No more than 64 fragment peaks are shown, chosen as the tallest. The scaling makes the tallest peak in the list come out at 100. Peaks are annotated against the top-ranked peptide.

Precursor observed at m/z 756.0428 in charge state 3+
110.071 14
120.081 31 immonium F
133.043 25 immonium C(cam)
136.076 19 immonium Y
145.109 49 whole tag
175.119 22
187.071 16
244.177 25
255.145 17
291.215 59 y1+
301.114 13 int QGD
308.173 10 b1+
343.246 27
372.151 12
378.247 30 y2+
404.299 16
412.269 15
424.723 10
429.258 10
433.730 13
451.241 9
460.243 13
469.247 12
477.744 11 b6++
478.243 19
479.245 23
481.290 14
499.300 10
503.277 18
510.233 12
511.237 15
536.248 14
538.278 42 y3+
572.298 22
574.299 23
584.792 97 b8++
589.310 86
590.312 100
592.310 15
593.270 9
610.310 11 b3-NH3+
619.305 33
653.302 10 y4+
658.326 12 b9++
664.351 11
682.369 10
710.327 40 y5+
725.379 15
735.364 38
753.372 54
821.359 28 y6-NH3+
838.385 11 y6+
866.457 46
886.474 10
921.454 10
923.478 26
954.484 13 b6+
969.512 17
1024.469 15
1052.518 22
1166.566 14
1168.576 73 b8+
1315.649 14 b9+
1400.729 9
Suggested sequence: [+144.1021]-YYRPTEVDFLQGDC[+57.0215]SK[+144.1021]
Confidence in the match: 99%
PTMs: an iTRAQ 4-plex tag on the N-terminus, carbamidomethylation on C14 and an iTRAQ 4-plex tag on K16
Formula: C95[13C]6H152N24[15N]2O31S
Bond coverage: 10 of 15
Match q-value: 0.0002
Source protein: GDP-mannose 4,6 dehydratase (Gmds, Q8K0C9)
Position in protein: 323-338
Taxon: Mus musculus
Observed mass: 2265.107 Da
Residues whose order the peaks leave open: Y2-E6, V7-D8

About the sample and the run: Sample species: Mus musculus. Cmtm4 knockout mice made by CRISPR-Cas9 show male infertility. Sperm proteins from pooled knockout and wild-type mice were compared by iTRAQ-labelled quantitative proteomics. The digesting enzyme was trypsin. Acquired on Q Exactive.